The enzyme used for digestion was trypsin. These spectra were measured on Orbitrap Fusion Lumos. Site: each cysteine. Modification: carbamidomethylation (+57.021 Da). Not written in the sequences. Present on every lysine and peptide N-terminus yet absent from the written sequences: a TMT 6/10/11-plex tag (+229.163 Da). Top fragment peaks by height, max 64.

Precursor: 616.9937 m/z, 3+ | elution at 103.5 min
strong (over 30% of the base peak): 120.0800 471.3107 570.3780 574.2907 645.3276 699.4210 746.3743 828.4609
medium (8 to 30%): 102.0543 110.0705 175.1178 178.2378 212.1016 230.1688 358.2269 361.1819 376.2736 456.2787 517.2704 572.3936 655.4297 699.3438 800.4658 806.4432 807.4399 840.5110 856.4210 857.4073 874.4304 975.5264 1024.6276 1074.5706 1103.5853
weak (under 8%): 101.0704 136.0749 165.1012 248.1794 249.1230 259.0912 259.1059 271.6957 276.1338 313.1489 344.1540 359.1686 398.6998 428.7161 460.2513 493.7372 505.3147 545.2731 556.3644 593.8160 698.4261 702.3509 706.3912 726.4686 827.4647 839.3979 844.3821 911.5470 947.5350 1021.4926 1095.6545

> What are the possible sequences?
{"QLVEEFQTAGGVGER": 0.99}

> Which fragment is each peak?
b5	828.4609
y6	574.2907
b4	699.4210
immonium F	120.0800
y8	746.3743
y7	645.3276
b3	570.3780
b2	471.3107
y1	175.1178
b6	975.5264
intact tag	230.1688
b1	358.2269
immonium E	102.0543
y9	874.4304
a5	800.4658
y5	517.2704
y9-NH3	857.4073
b7	1103.5853
y9-H2O	856.4210
y3	361.1819
internal EE	259.0912
y9-H2O^2+	428.7161
immonium Q	101.0704
internal FQ	276.1338
y3-NH3	344.1540
y10	1021.4926
a6	947.5350
y4	460.2513

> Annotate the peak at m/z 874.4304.
Ion y9 is the peak at m/z 874.4304: the last 9 residues (QTAGGVGER), charge 1+.

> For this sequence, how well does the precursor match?
With a calculated m/z of 616.9933, the error comes to +0.7 ppm.